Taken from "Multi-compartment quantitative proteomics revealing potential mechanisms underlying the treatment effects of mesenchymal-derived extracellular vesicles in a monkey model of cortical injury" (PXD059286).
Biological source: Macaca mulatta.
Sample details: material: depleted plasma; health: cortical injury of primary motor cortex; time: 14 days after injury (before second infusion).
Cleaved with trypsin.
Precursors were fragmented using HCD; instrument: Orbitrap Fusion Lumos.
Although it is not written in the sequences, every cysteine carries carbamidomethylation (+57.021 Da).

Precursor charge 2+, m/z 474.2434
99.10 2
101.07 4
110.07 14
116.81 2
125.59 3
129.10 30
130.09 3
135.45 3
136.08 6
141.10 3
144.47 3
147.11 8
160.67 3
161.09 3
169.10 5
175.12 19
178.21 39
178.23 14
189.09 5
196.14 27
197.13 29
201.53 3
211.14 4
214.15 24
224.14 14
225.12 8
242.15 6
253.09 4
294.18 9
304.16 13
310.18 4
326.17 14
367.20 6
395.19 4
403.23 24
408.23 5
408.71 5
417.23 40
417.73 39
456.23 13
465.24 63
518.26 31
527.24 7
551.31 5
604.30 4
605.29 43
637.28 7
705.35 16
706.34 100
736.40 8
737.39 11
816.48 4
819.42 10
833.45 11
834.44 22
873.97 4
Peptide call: QLTSDVER
Confidence: confident, 99%
Mods: none; Molecular formula: C38H66N12O16; Monoisotopic mass: 946.4720 Da; Precursor mass error: +0.3 ppm; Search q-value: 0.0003; Species: Macaca mulatta; Order taken from the database: none
Assigned peaks: 175.12 y1; 304.16 y2; 403.23 y3; 518.26 y4; 605.29 y5; 706.34 y6; 819.42 y7; 242.15 b2; 224.14 b2-H2O; 225.12 b2-NH3; 326.17 b3-NH3; 527.24 b5-H2O; 101.07 a1; 214.15 a2; 465.24 precursor-H2O++; 161.09 int(TS-CO); 189.09 int(TS)